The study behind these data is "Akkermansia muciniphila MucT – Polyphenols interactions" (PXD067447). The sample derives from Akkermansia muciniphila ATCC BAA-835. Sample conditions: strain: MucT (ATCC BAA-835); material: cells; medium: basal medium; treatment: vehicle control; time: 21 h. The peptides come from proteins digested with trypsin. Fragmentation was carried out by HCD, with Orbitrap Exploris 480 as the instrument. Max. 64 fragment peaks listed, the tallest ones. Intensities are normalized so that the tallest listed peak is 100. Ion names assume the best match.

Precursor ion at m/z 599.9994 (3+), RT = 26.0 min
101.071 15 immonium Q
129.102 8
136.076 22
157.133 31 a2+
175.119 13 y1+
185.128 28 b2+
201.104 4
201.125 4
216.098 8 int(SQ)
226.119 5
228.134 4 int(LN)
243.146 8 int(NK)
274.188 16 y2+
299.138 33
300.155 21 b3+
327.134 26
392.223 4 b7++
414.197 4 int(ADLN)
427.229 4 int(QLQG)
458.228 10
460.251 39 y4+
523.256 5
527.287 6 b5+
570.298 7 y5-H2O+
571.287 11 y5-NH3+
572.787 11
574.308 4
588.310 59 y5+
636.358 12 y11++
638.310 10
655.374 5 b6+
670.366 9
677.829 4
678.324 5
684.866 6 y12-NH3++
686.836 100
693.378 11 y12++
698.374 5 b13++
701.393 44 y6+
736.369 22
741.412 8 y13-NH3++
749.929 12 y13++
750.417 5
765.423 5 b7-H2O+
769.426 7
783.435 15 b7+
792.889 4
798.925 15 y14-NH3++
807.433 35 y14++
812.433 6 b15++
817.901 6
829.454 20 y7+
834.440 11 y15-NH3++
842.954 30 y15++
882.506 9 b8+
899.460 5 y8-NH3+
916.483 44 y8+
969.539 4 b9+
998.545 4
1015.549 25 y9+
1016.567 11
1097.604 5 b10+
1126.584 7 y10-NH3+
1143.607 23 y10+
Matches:
  IADLNKQVSQLQGEVR (99%)
Modified residues: none
Formula: C76H132N24O26
Precursor mass error: +1.1 ppm
Bond coverage: 15 of 15
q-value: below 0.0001
Protein match: Uncharacterized protein (Amuc_1426, B2UKX5)
Location: 207-222
Taxon: Akkermansia muciniphila
Residues whose order the peaks leave open: none